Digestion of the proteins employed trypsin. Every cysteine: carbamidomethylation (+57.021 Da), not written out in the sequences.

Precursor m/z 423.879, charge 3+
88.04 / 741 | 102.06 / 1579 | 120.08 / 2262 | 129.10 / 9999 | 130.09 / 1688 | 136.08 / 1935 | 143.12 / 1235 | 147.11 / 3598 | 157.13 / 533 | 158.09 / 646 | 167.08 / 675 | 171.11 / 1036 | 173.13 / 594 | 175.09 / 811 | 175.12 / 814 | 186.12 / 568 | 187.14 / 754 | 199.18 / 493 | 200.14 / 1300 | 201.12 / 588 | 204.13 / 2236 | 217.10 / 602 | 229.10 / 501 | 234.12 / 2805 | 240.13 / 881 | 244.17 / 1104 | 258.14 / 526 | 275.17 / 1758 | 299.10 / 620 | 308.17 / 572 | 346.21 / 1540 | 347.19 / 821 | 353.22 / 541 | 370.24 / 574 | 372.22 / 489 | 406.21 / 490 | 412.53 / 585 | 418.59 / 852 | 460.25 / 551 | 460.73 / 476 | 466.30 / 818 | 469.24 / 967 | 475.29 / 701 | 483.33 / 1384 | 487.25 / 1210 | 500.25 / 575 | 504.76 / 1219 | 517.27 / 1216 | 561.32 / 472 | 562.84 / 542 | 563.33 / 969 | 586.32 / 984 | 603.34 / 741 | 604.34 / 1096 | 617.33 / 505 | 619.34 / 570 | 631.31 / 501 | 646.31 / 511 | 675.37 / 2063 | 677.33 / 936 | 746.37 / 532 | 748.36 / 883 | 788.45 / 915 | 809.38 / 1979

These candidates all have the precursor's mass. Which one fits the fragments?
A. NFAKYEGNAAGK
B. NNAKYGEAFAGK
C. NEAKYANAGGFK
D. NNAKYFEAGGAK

Option A, NFAKYEGNAAGK. b and y ions matched: 10 for A, 4 for B, 3 for C and 3 for D.

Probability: 0.99
Matched peaks:
- y(1), 147.11
- y(2), 204.13
- y(3), 275.17
- y(4), 346.21
- y(5), 460.25
- y(6), 517.27
- y(7), 646.31
- y(8), 809.38
- y(9)^2, 469.24
- y(10)^2, 504.76
- y(1)-H2O, 129.10
- y(1)-NH3, 130.09
- y(2)-H2O, 186.12
- y(3)-NH3, 258.14
- y(6)-NH3, 500.25
- y(9)-NH3^2, 460.73
- a(2), 234.12
- immonium E, 102.06
- immonium F, 120.08
- immonium Y, 136.08
Likely also present: KQLLLAEKAEK (3+), giving y(3) 347.19, b(3) 370.24, y(4) 475.29, b(4) 483.33, y(6) 675.37, y(7) 788.45